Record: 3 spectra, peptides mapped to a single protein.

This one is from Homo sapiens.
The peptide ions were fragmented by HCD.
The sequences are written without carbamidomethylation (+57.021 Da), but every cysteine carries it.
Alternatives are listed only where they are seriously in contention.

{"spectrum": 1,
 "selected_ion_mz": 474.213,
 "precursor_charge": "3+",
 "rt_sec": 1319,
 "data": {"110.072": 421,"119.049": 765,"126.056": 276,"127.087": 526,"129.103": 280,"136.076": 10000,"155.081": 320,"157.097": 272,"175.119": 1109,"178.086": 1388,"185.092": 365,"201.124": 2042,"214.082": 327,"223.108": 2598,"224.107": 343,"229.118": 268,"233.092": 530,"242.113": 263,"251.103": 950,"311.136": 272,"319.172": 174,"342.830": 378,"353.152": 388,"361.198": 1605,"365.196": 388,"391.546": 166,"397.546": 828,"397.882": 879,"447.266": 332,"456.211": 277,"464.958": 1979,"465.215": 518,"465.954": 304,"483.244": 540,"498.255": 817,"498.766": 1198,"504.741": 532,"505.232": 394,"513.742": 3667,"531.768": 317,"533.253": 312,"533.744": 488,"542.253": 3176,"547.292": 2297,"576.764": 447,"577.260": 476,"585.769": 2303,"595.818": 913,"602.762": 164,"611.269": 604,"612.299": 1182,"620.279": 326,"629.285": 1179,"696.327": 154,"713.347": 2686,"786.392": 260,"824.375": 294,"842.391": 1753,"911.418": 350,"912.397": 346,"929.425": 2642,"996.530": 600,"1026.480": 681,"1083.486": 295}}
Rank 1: YSSGPSETNHWR [0.99]
Interpreted peaks: imm(H) (110.072), internal GP-CO (127.087), imm(Y) (136.076), internal GP (155.081), internal PS-CO (157.097), y1 (175.119), internal PS (185.092), a2 (223.108), b2-H2O (233.092), internal SGP (242.113), b2 (251.103), y2 (361.198), y7-H2O(2+) (456.211), y7(2+) (465.215), y3 (498.255), y8-H2O(2+) (504.741), y8-NH3(2+) (505.232), y8(2+) (513.742), y9-NH3(2+) (533.744), y9(2+) (542.253), y10-H2O(2+) (576.764), y10-NH3(2+) (577.260), y10(2+) (585.769), y4 (612.299), y11-H2O(2+) (620.279), y11(2+) (629.285), y5-NH3 (696.327), y5 (713.347), y6-H2O (824.375), y6 (842.391), y7-H2O (911.418), y7-NH3 (912.397), y7 (929.425), y8 (1026.480)

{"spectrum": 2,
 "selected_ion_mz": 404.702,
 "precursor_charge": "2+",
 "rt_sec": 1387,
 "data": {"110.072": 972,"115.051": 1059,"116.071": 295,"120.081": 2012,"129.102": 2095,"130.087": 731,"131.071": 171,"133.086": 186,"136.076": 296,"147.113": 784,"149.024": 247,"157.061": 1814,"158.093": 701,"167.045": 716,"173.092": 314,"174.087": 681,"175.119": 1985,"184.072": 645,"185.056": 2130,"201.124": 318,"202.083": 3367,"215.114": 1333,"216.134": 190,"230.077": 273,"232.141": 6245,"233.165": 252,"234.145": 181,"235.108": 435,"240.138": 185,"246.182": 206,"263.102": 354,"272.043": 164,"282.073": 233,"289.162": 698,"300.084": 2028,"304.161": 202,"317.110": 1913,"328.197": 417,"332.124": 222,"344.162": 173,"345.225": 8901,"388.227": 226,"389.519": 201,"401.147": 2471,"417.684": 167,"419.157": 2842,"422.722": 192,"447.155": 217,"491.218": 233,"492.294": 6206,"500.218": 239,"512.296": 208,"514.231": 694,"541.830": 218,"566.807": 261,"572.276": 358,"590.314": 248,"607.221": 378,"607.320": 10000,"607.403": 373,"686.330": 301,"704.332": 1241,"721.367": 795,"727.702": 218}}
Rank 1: SNDFIGR [0.99]
Interpreted peaks: imm(F) (120.081), y1-NH3 (158.093), a2 (174.087), y1 (175.119), b2-H2O (184.072), b2-NH3 (185.056), b2 (202.083), y2-NH3 (215.114), internal ND (230.077), y2 (232.141), internal DF-CO (235.108), internal DF (263.102), b3-NH3 (300.084), y5(2+) (304.161), b3 (317.110), y3-NH3 (328.197), y3 (345.225), b4-NH3 (447.155), y4 (492.294), y5 (607.320), y6-NH3 (704.332), y6 (721.367)

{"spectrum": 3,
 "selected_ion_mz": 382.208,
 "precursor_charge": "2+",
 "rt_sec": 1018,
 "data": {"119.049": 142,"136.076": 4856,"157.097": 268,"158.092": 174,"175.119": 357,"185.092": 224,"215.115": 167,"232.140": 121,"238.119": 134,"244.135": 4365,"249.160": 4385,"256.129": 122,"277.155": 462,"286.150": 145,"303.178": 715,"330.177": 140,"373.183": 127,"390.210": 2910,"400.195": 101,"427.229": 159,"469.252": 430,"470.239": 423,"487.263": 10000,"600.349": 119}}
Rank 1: YLPSAGR [0.99]
Interpreted peaks: imm(Y) (136.076), internal PS-CO (157.097), y1-NH3 (158.092), y1 (175.119), internal PS (185.092), y2-NH3 (215.115), y2 (232.140), internal PSA-H2O (238.119), y5(2+) (244.135), a2 (249.160), internal PSA (256.129), b2 (277.155), y3-NH3 (286.150), y3 (303.178), y4-NH3 (373.183), y4 (390.210), y5-H2O (469.252), y5-NH3 (470.239), y5 (487.263), y6 (600.349)

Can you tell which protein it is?
Synaptotagmin-17 (SYT17, Q9BSW7).

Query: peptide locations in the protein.
YLPSAGR (331-337), SNDFIGR (418-424), YSSGPSETNHWR (430-441).

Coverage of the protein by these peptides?
The peptides cover 26 of the 474 residues, i.e. 5%.